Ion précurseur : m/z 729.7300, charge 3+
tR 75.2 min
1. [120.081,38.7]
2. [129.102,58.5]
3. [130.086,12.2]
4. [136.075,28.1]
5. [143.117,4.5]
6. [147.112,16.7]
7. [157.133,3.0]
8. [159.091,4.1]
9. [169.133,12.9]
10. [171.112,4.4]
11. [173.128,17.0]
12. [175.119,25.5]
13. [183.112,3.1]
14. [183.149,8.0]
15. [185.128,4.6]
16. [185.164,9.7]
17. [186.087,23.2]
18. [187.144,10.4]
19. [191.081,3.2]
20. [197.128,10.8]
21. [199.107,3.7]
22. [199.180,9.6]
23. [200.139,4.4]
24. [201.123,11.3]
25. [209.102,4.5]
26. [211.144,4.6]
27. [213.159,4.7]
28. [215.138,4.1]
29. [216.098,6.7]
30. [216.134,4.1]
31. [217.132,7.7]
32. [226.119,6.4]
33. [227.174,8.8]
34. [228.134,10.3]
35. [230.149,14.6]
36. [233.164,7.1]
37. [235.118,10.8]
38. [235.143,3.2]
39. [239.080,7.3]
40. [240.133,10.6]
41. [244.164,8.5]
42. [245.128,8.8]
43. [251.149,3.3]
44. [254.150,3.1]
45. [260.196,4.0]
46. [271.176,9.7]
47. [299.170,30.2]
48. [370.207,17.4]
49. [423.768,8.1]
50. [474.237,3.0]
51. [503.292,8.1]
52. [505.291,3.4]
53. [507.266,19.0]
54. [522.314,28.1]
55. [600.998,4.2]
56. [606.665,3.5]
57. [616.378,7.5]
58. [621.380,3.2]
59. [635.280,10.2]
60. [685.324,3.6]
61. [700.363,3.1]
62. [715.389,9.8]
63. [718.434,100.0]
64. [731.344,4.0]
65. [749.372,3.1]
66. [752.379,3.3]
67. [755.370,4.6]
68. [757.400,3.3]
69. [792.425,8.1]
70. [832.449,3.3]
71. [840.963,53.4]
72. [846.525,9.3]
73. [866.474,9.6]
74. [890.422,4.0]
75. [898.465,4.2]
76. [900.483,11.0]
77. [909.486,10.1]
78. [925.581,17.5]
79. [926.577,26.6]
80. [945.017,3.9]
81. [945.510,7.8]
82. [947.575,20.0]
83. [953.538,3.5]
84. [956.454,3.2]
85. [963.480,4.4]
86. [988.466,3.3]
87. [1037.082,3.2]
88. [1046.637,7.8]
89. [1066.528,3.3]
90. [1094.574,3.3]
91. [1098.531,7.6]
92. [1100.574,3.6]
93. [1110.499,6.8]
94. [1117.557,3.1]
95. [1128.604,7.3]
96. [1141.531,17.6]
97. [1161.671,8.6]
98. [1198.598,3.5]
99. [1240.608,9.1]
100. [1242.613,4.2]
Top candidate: [Carbamyl]-AALAHPFFQDVTKPVPHLR, secure
Molecular formula: C102H155N29O25 | Mass error: -3.1 ppm | Explained intensity: 56% | Bond coverage: 14 of 18
Peak annotations:
120.08  F immonium
157.13  AL-28 internal
169.13  PV-28 internal
173.13  VT-28 internal
175.12  y1
183.11  VT-18 internal
185.13  AL internal
186.09  b2
197.13  PV internal
201.12  VT internal
209.10  AH internal
230.15  TK internal
235.12  HP internal
245.13  b5-18^2+
251.15  HL internal
271.18  a3
299.17  b3
370.21  b4
423.77  y7^2+
505.29  y4-17
507.27  b5
522.31  y4
621.38  y5
635.28  PFFQD internal
718.43  y6
832.45  y14-17^2+
840.96  y14^2+
846.53  y7
898.47  b8
900.48  y15-18^2+
909.49  y15^2+
945.02  y16^2+
945.51  y16^2+ 13C
947.58  y8
1037.08  y18^2+
1046.64  y9
1141.53  b10
1161.67  y10
1240.61  b11

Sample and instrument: The sample was taken from Homo sapiens. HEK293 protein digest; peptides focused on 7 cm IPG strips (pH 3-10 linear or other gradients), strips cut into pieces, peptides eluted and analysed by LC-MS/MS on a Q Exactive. Sample details: run type: fraction series; strain: HEK293; material: cells; dose: 1 mg peptide; fraction: 06. The digest was prepared with trypsin. The technique used to fragment the peptides was HCD.